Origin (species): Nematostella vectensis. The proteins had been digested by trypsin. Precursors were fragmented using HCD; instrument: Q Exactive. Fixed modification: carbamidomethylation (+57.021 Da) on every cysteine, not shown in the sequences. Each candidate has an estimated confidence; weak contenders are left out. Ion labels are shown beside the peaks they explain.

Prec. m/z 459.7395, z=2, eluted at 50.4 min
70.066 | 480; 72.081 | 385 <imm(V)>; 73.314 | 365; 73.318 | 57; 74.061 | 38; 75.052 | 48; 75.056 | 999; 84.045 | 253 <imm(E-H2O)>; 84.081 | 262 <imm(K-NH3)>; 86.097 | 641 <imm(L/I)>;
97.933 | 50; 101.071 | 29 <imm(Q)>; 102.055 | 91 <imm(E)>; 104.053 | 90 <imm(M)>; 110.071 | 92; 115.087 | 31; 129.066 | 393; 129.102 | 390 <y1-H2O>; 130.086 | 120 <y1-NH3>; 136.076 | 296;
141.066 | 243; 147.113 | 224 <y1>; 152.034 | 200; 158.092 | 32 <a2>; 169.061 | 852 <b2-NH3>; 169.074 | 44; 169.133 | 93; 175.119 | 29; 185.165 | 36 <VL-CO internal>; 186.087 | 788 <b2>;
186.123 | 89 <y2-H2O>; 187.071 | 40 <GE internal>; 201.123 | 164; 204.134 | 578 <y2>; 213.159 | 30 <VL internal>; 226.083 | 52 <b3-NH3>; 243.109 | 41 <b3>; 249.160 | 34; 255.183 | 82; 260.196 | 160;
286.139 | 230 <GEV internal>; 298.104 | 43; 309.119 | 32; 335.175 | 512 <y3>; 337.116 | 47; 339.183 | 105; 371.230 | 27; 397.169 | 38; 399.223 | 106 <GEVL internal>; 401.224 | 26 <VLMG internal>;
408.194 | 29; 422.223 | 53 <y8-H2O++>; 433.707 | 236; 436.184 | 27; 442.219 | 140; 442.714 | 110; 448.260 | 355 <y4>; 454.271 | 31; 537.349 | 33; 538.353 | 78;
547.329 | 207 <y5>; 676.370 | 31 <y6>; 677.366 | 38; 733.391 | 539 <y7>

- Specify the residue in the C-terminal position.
  That is lysine (K).

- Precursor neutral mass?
  It is 917.464 Da, since (m/z − 1.00728) × 2 gives that value.

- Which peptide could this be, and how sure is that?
  GQGEVLMGK
ID confidence: 0.99